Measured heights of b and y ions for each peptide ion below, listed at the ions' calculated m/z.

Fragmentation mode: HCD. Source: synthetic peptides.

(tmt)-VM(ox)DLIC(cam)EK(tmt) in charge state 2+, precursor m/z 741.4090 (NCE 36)
329.239 : 100 b1
376.276 : 78 y1
476.274 : 11 b2
505.318 : 34 y2
591.301 : 53 b3
665.349 : 97 y3
704.385 : 27 b4
778.433 : 48 y4
817.469 : 15 b5
891.517 : 86 y5
977.500 : 5 b6
1006.544 : 27 y6
1106.542 : 6 b7
1153.579 : 8 y7

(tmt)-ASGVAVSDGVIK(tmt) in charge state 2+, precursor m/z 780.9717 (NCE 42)
301.207 : 50 b1
376.276 : 89 y1
388.239 : 28 b2
445.261 : 65 b3
489.360 : 50 y2
544.329 : 73 b4
588.428 : 7 y3
615.366 : 100 b5
645.450 : 63 y4
714.435 : 38 b6
760.477 : 12 y5
801.467 : 9 b7
847.509 : 26 y6
916.494 : 35 b8
946.577 : 13 y7
973.515 : 30 b9
1017.614 : 9 y8
1072.584 : 15 b10
1173.704 : 3 y10
1185.668 : 3 b11
1260.736 : 3 y11

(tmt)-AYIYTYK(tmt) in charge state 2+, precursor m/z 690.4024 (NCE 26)
301.207 : 58 b1
376.276 : 46 y1
464.271 : 72 b2
539.339 : 26 y2
577.355 : 72 b3
640.387 : 51 y3
740.418 : 36 b4
803.450 : 100 y4
841.466 : 27 b5
916.534 : 56 y5
1004.529 : 20 b6
1079.597 : 55 y6

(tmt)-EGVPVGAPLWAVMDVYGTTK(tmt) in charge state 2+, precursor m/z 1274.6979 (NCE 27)
359.213 : 9 b1
376.276 : 12 y1
416.234 : 5 b2
477.323 : 6 y2
515.303 : 100 b3
578.371 : 3 y3
612.355 : 2 b4
635.393 : 14 y4
711.424 : 21 b5
768.445 : 8 b6
798.456 : 14 y5
839.482 : 45 b7
897.524 : 23 y6
1012.551 : 5 y7
1017.550 : 25 y17 2+
1049.619 : 8 b9
1095.595 : 3 y19 2+
1143.592 : 9 y8
1235.699 : 8 b10
1242.660 : 13 y9
1306.736 : 5 b11
1313.697 : 10 y10
1405.804 : 4 b12
1499.777 : 2 y11
1651.872 : 4 b14
1709.913 : 11 y13
1837.972 : 2 y15

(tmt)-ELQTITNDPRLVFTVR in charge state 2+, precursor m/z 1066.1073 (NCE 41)
175.119 : 48 y1
274.187 : 6 y2
359.213 : 100 b1
375.235 : 6 y3
472.297 : 57 b2
494.309 : 53 y8 2+
522.303 : 8 y4
600.355 : 67 b3
621.372 : 8 y5
701.403 : 54 b4
734.456 : 14 y6
814.487 : 27 b5
887.005 : 2 y15 2+
915.535 : 8 b6
987.610 : 66 y8
1029.578 : 5 b7
1144.605 : 36 b8

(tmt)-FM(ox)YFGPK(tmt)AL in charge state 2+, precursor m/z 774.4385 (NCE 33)
377.239 : 82 b1
524.274 : 30 b2
560.397 : 4 y3
657.450 : 51 y4
673.373 : 49 b7 2+
687.337 : 22 b3
708.891 : 59 b8 2+
714.471 : 100 y5
834.406 : 25 b4
861.540 : 51 y6
891.427 : 16 b5
1024.603 : 33 y7
1171.638 : 14 y8

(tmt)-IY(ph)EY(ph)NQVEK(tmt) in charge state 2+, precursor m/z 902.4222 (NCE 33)
343.254 : 86 b1
376.276 : 100 y1
505.318 : 61 y2
586.284 : 31 b2
604.387 : 29 y3
715.327 : 17 b3
732.445 : 15 y4
846.488 : 16 y5
958.356 : 9 b4
1072.399 : 11 b5
1089.518 : 10 y6
1218.561 : 10 y7
1299.526 : 15 b7
1428.569 : 20 b8
1461.590 : 21 y8

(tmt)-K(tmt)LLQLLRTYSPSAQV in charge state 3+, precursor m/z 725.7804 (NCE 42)
118.086 : 24 y1
246.145 : 14 y2
294.218 : 54 b1 2+
350.760 : 68 b2 2+
407.302 : 49 b3 2+
471.331 : 88 b4 2+
527.873 : 64 b5 2+
584.415 : 51 b6 2+
587.428 : 36 b1
662.466 : 32 b7 2+
712.990 : 29 b8 2+
794.521 : 52 b9 2+
813.596 : 23 b3
838.037 : 100 b10 2+
930.080 : 62 b12 2+
941.655 : 27 b4
965.598 : 13 b13 2+
1167.823 : 15 b6

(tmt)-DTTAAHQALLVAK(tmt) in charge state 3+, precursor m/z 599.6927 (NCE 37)
345.197 : 3 b1
376.276 : 28 y1
413.716 : 42 b6 2+
446.245 : 2 b2
447.313 : 58 y2
477.746 : 100 b7 2+
513.264 : 88 b8 2+
546.381 : 57 y3
547.292 : 10 b3
569.806 : 21 b9 2+
618.330 : 32 b4
626.348 : 3 b10 2+
659.465 : 44 y4
689.367 : 88 b5
772.549 : 23 y5
826.426 : 17 b6
843.586 : 21 y6
971.645 : 5 y7

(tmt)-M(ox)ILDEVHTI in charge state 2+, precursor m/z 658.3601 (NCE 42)
132.102 : 10 y1
233.150 : 30 y2
370.208 : 48 y3
377.206 : 48 b1
469.277 : 3 y4
490.290 : 41 b2
542.289 : 3 b7 2+
592.813 : 3 b8 2+
603.374 : 22 b3
718.401 : 55 b4
847.443 : 100 b5
946.512 : 30 b6

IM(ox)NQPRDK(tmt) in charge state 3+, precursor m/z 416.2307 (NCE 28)
261.127 : 5 b2
324.206 : 1 y3 2+
372.732 : 25 y4 2+
376.276 : 8 y1
436.761 : 10 y5 2+
491.303 : 5 y2
493.783 : 100 y6 2+
567.300 : 90 y7 2+

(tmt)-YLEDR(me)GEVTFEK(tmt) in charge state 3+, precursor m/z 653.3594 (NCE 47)
326.697 : 2 y3 2+
376.276 : 71 y1
393.234 : 100 b1
460.756 : 3 b5 2+
489.266 : 2 b6 2+
505.318 : 54 y2
506.318 : 61 b2
553.788 : 10 b7 2+
604.845 : 6 y8 2+
635.360 : 43 b3
652.387 : 35 y3
653.846 : 5 b9 2+
662.359 : 4 y9 2+
750.387 : 60 b4
753.434 : 27 y4
852.503 : 9 y5
1038.567 : 7 y7
1106.568 : 3 b7

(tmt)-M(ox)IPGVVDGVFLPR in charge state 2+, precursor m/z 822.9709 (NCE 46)
175.119 : 24 y1
272.172 : 40 y2
377.206 : 41 b1
385.256 : 8 y3
490.290 : 9 b2
532.324 : 6 y4
578.330 : 3 y11 2+
631.393 : 2 y5
644.364 : 6 b4
688.414 : 100 y6
743.432 : 10 b5
803.441 : 5 y7
842.501 : 2 b6
902.509 : 3 y8
957.528 : 2 b7
1001.578 : 2 y9
1014.549 : 2 b8
1058.599 : 5 y10
1113.618 : 3 b9
1155.652 : 17 y11
1268.736 : 2 y12